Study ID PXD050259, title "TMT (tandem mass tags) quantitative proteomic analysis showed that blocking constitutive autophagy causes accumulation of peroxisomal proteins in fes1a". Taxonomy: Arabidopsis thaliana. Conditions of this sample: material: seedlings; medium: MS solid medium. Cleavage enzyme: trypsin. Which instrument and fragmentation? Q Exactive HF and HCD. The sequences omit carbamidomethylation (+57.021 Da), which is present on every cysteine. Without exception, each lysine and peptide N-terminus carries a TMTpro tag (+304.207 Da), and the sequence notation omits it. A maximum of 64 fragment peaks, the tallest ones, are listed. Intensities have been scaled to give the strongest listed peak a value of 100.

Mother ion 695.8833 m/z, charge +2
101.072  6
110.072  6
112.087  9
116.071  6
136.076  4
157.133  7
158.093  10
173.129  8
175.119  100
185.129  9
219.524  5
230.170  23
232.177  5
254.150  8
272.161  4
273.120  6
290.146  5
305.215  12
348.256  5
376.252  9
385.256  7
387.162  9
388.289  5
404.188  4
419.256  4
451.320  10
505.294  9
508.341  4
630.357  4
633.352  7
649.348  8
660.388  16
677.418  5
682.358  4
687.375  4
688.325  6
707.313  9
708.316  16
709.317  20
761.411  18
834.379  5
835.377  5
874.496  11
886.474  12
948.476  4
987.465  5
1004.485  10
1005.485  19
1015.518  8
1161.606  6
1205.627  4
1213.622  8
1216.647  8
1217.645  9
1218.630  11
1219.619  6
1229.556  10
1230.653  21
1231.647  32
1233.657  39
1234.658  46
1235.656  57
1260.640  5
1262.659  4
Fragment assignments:
y1+ 175.119
y2+ 290.146
y3+ 404.188
y5+ 630.357
y7+ 886.474
y8+ 1015.518
b1+ 376.252
b2+ 505.294
b3+ 633.352
b4+ 761.411
b5+ 874.496
b8+ 1216.647
y1-NH3+ 158.093
y2-NH3+ 273.120
y3-NH3+ 387.162
a1+ 348.256
prec-NH3++ 687.375
Imm-Q 101.072
Imm-R-NH3 112.087
tag ion 305.215
b8+ 13C 1217.645
Proposed sequence: AEQQLINDR
ID confidence: 99%
Also possible: none in contention
Precursor mass error: -1.2 ppm
Intensity explained: 35%
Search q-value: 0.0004
Residues the ladder does not order: none